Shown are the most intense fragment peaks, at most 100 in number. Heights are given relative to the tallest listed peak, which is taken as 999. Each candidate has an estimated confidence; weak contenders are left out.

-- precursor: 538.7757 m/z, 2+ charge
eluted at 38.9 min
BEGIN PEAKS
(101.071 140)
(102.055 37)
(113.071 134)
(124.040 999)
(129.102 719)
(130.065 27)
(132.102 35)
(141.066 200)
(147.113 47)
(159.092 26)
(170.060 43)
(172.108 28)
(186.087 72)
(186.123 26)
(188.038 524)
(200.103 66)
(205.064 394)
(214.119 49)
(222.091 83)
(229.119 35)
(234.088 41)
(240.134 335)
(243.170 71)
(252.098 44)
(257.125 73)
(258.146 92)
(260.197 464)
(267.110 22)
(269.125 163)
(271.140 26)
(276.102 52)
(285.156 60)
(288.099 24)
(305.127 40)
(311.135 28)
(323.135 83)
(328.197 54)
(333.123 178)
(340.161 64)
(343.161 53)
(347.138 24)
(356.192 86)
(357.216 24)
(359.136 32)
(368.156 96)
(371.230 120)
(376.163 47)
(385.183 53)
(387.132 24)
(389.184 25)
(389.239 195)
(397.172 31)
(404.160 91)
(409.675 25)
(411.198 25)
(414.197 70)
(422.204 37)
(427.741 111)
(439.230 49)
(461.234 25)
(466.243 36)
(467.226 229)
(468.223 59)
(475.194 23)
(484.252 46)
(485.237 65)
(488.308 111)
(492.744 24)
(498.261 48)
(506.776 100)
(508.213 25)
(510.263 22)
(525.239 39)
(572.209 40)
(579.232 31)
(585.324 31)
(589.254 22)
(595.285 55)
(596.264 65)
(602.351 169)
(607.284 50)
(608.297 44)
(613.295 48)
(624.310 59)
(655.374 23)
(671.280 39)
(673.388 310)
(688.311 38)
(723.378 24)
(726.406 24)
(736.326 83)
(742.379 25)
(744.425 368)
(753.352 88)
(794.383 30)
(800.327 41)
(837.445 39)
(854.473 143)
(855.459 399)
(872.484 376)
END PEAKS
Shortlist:
* GM[+15.9949]QAANVEKL (confidence 99%)
PTMs: oxidation on M2 | Molecular formula: C44H77N13O16S | Calculated monoisotopic mass: 1075.5332 Da | Precursor mass error: +3.4 ppm | Intensity explained: 51% | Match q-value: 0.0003 | Source protein: Cold-shock protein (GXM18_07700, A0ABX6J5K1) | Protein positions: 57-66 | Organism: Blautia producta | Order not fixed by the main ion series: none
Identified fragments: 101.071 [imm(Q)], 102.055 [imm(E)], 132.102 [y(1)], 141.066 [b(2)-CH4SO], 205.064 [b(2)], 243.170 [y(2)-NH3], 257.125 [AAN internal], 260.197 [y(2)], 269.125 [b(3)-CH4SO], 271.140 [QAA internal], 285.156 [ANV internal], 305.127 [a(3)], 333.123 [b(3)], 340.161 [b(4)-CH4SO], 343.161 [NVE internal], 347.138 [M[+15.9949]QA internal], 356.192 [AANV internal], 357.216 [VEK internal], 371.230 [y(3)-H2O], 376.163 [a(4)], 385.183 [QAAN internal], 387.132 [b(4)-NH3], 389.239 [y(3)], 404.160 [b(4)], 411.198 [b(5)-CH4SO], 414.197 [ANVE internal], 427.741 [y(8)-H2O++], 475.194 [b(5)], 488.308 [y(4)], 506.776 [prec-CH4SO++], 510.263 [y(9)++], 525.239 [b(6)-CH4SO], 572.209 [b(6)-NH3], 585.324 [y(5)-NH3], 602.351 [y(5)], 624.310 [b(7)-CH4SO], 655.374 [y(6)-H2O], 671.280 [b(7)-NH3], 673.388 [y(6)], 688.311 [b(7)], 744.425 [y(7)], 753.352 [b(8)-CH4SO], 800.327 [b(8)-NH3], 854.473 [y(8)-H2O], 855.459 [y(8)-NH3], 872.484 [y(8)]

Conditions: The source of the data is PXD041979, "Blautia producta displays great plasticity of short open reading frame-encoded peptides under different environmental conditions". Biological source: Blautia producta ATCC 27340 = DSM 2950. Sample details: strain: DSM 2950; genome: CP039126; material: cells; time: exponential phase; medium: YCFA; extract: low-molecular-weight fraction, basic depletion (ACN/TEAB). Protease for the digest: trypsin. Which fragmentation method? HCD.